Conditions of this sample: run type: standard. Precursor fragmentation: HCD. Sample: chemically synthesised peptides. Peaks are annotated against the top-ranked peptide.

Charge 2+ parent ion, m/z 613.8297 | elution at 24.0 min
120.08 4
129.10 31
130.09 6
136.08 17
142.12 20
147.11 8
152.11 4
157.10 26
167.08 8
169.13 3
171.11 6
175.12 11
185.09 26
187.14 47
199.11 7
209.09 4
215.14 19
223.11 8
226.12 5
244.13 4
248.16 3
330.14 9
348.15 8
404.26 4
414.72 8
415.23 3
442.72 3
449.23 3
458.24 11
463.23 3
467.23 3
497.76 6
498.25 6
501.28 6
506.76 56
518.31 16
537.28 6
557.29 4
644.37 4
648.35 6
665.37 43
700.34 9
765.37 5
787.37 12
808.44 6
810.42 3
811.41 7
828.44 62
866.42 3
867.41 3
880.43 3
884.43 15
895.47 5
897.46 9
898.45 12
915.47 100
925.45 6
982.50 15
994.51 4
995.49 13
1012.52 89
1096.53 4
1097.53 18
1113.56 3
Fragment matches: immonium F 120.08 | y1-H2O 129.10 | y1-NH3 130.09 | immonium Y 136.08 | y1 147.11 | internal PS-CO 157.10 | internal PS-H2O 167.08 | internal TP-CO 171.11 | internal PS 185.09 | a2 187.14 | internal TP 199.11 | b2 215.14 | y2 248.16 | internal PSY-H2O 330.14 | internal PSY 348.15 | y3 404.26 | y6²⁺ 414.72 | y7-H2O²⁺ 449.23 | y7²⁺ 458.24 | y8-H2O²⁺ 497.76 | y8-NH3²⁺ 498.25 | y4-NH3 501.28 | y8²⁺ 506.76 | y4 518.31 | y9²⁺ 557.29 | y5-NH3 648.35 | y5 665.37 | internal PSYFNR 765.37 | y6-H2O 810.42 | y6-NH3 811.41 | y6 828.44 | y7-H2O 897.46 | y7-NH3 898.45 | y7 915.47 | y8-H2O 994.51 | y8-NH3 995.49 | y8 1012.52
Possible sequences:
1. ITPSYFNRTK 99%
Formula: C56H87N15O16 | Bond coverage: 9 of 9 | Order not shown by the fragments: none